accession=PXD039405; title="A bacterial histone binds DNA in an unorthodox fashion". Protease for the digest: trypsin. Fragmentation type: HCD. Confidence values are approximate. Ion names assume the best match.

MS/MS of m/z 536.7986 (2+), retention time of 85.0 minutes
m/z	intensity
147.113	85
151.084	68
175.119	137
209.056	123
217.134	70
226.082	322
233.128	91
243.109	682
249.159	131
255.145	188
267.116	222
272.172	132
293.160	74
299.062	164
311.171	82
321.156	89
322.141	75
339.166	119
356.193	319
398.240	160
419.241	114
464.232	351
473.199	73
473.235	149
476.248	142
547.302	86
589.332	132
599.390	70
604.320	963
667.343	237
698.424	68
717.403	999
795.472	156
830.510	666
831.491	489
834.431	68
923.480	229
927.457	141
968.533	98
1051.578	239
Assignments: [(175.119, "y1"), (226.082, "b2-NH3"), (243.109, "b2"), (255.145, "y2-NH3"), (272.172, "y2"), (339.166, "b3-NH3"), (356.193, "b3"), (419.241, "y3"), (547.302, "y4"), (604.320, "y5"), (717.403, "y6")]
Suggested sequence: NQLIGQFPR
How sure: high, 99%
Next best: nothing close
Mods: none
Molecular formula: C48H77N15O13
Theoretical neutral mass: 1071.5825 Da
Error: +0.1 ppm
Matched intensity: 46%
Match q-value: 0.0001
Neutral mass: 1071.583 Da